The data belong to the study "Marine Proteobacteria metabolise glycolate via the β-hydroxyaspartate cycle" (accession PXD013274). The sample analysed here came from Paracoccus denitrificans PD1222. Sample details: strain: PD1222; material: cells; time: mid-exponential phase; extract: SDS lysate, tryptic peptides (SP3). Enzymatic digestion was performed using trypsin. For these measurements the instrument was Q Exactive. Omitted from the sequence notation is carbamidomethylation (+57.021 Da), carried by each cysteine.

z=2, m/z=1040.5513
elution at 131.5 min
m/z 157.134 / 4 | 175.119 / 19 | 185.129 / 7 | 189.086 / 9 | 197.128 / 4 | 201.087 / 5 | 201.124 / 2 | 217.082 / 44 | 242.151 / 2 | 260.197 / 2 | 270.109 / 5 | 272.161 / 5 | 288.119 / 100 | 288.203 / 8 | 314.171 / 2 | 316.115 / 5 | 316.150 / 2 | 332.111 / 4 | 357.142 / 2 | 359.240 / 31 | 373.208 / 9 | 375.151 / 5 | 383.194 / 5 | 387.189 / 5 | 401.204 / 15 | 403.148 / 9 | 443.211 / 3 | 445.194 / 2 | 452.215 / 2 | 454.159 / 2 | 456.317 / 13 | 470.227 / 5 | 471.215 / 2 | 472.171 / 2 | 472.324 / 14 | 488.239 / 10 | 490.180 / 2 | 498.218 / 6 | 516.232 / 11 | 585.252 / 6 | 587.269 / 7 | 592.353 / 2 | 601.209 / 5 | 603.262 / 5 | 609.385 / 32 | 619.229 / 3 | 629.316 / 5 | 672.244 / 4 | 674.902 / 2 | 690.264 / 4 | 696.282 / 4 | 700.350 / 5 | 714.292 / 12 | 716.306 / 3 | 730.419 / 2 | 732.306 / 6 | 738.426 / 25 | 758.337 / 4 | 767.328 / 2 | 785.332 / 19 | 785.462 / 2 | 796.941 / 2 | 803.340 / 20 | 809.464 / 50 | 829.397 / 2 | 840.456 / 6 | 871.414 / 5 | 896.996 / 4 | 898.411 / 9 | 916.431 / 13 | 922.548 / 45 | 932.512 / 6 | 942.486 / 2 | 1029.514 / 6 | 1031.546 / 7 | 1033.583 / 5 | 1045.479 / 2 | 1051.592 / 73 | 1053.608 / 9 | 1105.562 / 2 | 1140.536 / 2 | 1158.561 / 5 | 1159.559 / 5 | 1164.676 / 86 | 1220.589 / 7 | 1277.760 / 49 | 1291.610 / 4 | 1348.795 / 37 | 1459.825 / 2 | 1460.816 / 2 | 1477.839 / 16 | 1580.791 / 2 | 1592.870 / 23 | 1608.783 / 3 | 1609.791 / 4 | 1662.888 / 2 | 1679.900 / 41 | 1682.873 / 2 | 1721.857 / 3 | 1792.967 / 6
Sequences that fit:
* SEALSDEALLELAEHIALR | confident, 99%
Mods: none | Molecular formula: C90H150N24O32 | Backbone bonds with an ion: 17 of 18 | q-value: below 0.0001 | Source protein: NADH-quinone oxidoreductase subunit C (nuoC, A1B496)
Matched peaks: internal-AL-CO = 157.134, y1 = 175.119, internal-AL = 185.129, a2 = 189.086, internal-EA = 201.087, internal-LS = 201.124, b2 = 217.082, b3-H2O = 270.109, internal-ALS = 272.161, b3 = 288.119, y2 = 288.203, internal-EAL = 314.171, internal-DEA = 316.115, internal-LSD = 316.150, internal-SDE = 332.111, y3 = 359.240, a4 = 373.208, b4-H2O = 383.194, internal-ALSD = 387.189, b4 = 401.204, internal-SDEA = 403.148, internal-ELAE = 443.211, internal-LSDE = 445.194, b5-H2O = 470.227, y4 = 472.324, b5 = 488.239, b6-H2O = 585.252, y5-NH3 = 592.353, b6 = 603.262, y5 = 609.385, y12++ = 674.902, b7-H2O = 714.292, y13-H2O++ = 730.419, b7 = 732.306, y6 = 738.426, b8-H2O = 785.332, y14++ = 796.941, b8 = 803.340, y7 = 809.464, y15++ = 840.456, y16++ = 896.996, b9-H2O = 898.411, b9 = 916.431, y8 = 922.548, y17++ = 932.512, b10 = 1029.514, parent-H2O++ = 1031.546, y9-H2O = 1033.583, y9 = 1051.592, b11-H2O = 1140.536, b11 = 1158.561, b11 M+1 = 1159.559, y10 = 1164.676, y11 = 1277.760, y12 = 1348.795, y13-H2O = 1459.825, y13-NH3 = 1460.816, y13 = 1477.839, a15 = 1580.791, y14 = 1592.870, b15 = 1608.783, b15 M+1 = 1609.791, y15 = 1679.900, b16 = 1721.857